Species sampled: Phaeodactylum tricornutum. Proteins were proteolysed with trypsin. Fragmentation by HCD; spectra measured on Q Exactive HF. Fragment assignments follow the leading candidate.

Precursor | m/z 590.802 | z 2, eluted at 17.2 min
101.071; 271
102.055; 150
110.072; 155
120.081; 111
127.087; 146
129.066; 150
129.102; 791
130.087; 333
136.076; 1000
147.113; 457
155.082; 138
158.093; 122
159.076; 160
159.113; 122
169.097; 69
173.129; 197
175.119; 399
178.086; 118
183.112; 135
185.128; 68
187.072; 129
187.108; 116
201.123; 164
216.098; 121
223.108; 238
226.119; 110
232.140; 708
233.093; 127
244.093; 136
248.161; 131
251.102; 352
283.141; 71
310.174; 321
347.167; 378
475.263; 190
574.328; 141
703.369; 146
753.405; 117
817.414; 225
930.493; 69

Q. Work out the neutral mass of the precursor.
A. 1179.589 Da [(m/z − 1.00728) × 2].

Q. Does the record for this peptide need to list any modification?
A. Yes, the peptide bears deamidation on N8.

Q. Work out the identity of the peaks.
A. y1 +R (175.119); y2 +G (232.140); y3 +N[Deamidated] (347.167); y4 +K (475.263); y5 +V (574.328); y6 +E (703.369); y7 +N (817.414); y8 +L (930.493); b2 +YS (251.102); y1-NH3 (158.093); b2-H2O (233.093); a2 (223.108); int(SL-CO) (173.129); int(SL-H2O) (183.112); int(SL) (201.123); int(NE-CO) (216.098); int(NE) (244.093); immonium E (102.055); immonium Y (136.076)

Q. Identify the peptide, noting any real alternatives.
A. YSLNEVKN[Deamidated]GR
Certainty: 0.99

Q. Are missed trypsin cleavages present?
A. The missed-cleavage count is 1, with no cut after K7.

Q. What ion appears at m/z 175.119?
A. Peak at m/z 175.119, assigned y1: the last residue (R), charge 1+.